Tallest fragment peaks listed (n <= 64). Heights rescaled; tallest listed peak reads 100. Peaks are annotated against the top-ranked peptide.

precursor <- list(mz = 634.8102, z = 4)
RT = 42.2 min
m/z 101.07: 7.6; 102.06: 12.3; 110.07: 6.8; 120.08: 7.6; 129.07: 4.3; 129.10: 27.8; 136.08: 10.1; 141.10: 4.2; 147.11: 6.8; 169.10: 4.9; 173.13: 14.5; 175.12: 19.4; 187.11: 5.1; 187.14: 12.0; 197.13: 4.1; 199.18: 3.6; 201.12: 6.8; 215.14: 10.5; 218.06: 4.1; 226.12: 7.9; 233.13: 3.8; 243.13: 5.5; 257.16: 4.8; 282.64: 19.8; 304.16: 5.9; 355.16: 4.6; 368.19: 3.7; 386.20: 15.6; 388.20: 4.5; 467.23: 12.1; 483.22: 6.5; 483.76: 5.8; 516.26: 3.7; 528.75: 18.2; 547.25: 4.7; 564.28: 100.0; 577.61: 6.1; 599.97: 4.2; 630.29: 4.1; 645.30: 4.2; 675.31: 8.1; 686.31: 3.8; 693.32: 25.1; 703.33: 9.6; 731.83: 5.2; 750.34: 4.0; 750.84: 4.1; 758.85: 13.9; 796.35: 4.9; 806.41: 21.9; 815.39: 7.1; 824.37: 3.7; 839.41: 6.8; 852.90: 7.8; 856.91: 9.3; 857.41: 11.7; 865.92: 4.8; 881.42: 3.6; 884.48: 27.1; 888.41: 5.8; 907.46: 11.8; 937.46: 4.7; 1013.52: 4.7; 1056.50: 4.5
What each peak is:
y1 +R 175.12
y2 +E 304.16
y3 +Y 467.23
y4 +P 564.28
y4++ 282.64
y5 +E 693.32
y6 +L 806.41
y7 +T 907.46
b3 +KMQ 388.20
b4 +Q 516.26
b5 +E 645.30
b10++ 630.29
b12++ +EQ 758.85
b13++ +L 815.39
b14++ +T 865.92
b14+++ 577.61
y4-NH3 547.25
y5-H2O 675.31
y15-H2O++ 937.46
b11-NH3++ 686.31
b12-NH3++ 750.34
b14-H2O++ 856.91
b14-NH3++ 857.41
internal LT-CO 187.14
internal LT-H2O 197.13
internal LT 215.14
internal PQ 226.12
internal LE 243.13
internal PQE 355.16
internal PQEQ 483.22
imm(Q) 101.07
imm(E) 102.06
imm(Y) 136.08
b12-NH3++ isotope 750.84
First choice: KMQQENM[Oxidation]KPQEQLTLEPYER (confident, 99%)
Molecular formula: C107H174N30O37S2
Calculated mass: 2535.2098 Da
Mass error: +0.8 ppm
Taxon: Homo sapiens
Measured neutral mass: 2535.212 Da
Residues the ladder does not order: K1-Q3, N6-Q10, E11-Q12

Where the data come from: The biological material was derived from Homo sapiens. Conditions of this sample: material: kidney tissue; method: LC-MS/MS, Q Exactive HF. Protease used: trypsin. The fragmentation method was HCD.